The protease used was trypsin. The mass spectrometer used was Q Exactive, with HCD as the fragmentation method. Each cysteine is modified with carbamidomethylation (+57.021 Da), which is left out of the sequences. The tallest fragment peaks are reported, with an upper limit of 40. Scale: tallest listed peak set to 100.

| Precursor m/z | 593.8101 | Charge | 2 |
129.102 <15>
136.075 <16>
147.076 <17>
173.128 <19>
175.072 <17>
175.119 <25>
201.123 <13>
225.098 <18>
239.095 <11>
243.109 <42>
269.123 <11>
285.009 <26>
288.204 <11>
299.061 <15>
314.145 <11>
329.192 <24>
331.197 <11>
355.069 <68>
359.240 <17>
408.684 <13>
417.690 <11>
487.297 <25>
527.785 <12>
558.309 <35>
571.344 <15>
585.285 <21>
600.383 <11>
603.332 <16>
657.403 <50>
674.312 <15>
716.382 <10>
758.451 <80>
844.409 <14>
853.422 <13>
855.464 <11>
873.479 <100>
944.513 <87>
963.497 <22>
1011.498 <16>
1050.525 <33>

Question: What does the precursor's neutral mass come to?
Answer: Neutral mass: 1185.606 Da; formula: (m/z − 1.00728) × 2.

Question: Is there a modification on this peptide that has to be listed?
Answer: Modifications to report: none.

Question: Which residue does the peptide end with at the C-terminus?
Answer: Arginine, R.

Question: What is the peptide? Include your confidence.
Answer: GGQADTGIQALR
P(correct): 99%

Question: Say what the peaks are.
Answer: y1 (175.119), b3-H2O (225.098), b3 (243.109), y2 (288.204), b4 (314.145), y3 (359.240), y4 (487.297), y10-H2O(2+) (527.785), y5 (600.383), y6 (657.403), y7 (758.451), y8-H2O (855.464), y8 (873.479), y9 (944.513)

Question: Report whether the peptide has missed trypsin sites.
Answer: Missed cleavages: none.

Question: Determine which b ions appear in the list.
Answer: b3 and b4.

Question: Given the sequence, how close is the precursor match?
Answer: Using the theoretical m/z of 593.8124, one obtains an error of -3.8 ppm.